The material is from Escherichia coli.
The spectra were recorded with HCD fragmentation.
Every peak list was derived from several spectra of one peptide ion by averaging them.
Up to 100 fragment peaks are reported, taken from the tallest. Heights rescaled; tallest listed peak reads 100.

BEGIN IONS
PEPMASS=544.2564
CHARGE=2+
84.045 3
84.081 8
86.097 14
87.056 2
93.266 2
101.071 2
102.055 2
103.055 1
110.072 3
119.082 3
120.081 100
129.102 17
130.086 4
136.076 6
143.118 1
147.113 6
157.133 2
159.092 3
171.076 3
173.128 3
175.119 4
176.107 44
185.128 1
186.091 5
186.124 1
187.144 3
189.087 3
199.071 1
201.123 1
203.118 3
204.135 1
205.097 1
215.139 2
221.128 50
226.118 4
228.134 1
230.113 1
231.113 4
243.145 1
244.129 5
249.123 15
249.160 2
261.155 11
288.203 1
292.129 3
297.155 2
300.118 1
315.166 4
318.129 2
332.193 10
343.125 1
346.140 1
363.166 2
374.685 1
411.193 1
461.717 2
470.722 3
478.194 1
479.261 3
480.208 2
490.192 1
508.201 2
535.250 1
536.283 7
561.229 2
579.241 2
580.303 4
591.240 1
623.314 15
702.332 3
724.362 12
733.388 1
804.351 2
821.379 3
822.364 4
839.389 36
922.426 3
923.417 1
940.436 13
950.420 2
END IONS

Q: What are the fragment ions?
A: 147.113 is y1 | 261.155 is y2 | 332.193 is y3 | 479.261 is y4 | 536.283 is y5 | 623.314 is y6 | 724.362 is y7 | 839.389 is y8 | 940.436 is y9 | 470.722 is y9++ | 249.123 is b2 | 129.102 is y1-H2O | 130.086 is y1-NH3 | 243.145 is y2-H2O | 244.129 is y2-NH3 | 315.166 is y3-NH3 | 821.379 is y8-H2O | 822.364 is y8-NH3 | 411.193 is y8-H2O++ | 922.426 is y9-H2O | 461.717 is y9-H2O++ | 231.113 is b2-H2O | 346.140 is b3-H2O | 591.240 is b6-H2O | 221.128 is a2 | 535.250 is prec-H2O++ | 171.076 is internal TS-H2O | 186.091 is internal AN | 189.087 is internal TS | 205.097 is internal GF | 292.129 is internal SGF | 300.118 is internal TN[Deamidated]T-H2O | 318.129 is internal TN[Deamidated]T | 363.166 is internal SGFA | 84.081 is imm(K-NH3) | 87.056 is imm(N) | 120.081 is imm(F) | 923.417 is y9-H2O iso1

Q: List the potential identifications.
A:
1) FTN[Deamidated]TSGFANK, probability 0.99